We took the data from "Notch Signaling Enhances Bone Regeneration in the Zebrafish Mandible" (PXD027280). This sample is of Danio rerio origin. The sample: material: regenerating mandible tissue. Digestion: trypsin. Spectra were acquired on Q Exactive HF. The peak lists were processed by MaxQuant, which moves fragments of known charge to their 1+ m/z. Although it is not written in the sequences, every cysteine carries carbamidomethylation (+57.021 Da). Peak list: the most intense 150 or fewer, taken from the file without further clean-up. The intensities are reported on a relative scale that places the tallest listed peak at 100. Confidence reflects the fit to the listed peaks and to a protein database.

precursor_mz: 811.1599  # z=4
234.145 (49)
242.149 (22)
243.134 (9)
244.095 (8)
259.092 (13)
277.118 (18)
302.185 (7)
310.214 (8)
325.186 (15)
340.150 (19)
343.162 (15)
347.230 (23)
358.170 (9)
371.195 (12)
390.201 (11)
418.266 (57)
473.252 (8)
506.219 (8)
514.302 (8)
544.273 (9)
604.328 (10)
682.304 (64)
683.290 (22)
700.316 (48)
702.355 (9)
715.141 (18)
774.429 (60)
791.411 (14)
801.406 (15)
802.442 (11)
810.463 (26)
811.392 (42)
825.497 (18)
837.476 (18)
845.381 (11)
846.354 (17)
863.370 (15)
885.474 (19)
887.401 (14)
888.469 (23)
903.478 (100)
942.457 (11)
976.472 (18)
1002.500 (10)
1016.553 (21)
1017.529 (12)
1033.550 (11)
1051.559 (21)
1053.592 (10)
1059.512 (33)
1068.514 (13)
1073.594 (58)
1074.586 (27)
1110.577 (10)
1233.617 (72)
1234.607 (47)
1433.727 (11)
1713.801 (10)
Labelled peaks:
- y8, 903.478
- y11, 1233.617
- b6-H2O, 682.304
- y7, 774.429
- y10, 1073.594
- y4, 418.266
- y2, 234.145
- b6, 700.316
- b9-H2O, 1059.512
- y3, 347.230
- y16 2+, 888.469
- b6-NH3, 683.290
- LQ internal, 242.149
- y9, 1016.553
- b3-H2O, 340.150
- y8-H2O, 885.474
- FE internal, 277.118
- b8, 976.472
- b7-NH3, 846.354
- b7, 863.370
- DNL internal, 343.162
- b2, 259.092
- y18-H2O 2+, 1017.529
- ELQ internal, 371.195
- LFE internal, 390.201
- y13, 1433.727
- b7-H2O, 845.381
- EL internal, 243.134
- DQ internal, 244.095
ID: EEVDNLYLTLFELQTSICGLEDQIALSK (confidence 0.99)
PTMs: only the fixed ones
Theoretical neutral mass: 3240.6112 Da
Matched intensity: 66%
From protein: Uncharacterized protein LOC566445 (si:dkey-183i3.5, A0AB13A9X0)
Organism: Danio rerio
Observed mass: 3240.610 Da
Residues whose order the peaks leave open: V3-L6, T9-E12, L13-T15, S16-I17, D22-I24, S27-K28